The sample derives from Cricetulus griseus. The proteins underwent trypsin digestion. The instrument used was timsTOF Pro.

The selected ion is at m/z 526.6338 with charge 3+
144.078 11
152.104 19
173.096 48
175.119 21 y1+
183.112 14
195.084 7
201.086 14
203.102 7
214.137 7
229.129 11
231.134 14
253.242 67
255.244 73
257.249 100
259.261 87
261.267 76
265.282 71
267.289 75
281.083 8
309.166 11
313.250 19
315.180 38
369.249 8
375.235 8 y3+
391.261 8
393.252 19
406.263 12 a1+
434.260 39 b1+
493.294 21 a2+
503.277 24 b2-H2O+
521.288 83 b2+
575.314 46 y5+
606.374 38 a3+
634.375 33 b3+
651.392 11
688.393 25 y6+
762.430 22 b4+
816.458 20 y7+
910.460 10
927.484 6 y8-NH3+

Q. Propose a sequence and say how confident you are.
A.
- (tmtpro)-ESLQQLAEVTR - 99%

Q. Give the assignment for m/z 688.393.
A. The identity of the m/z 688.393 peak is y6+: the last 6 residues (LAEVTR), charge 1+.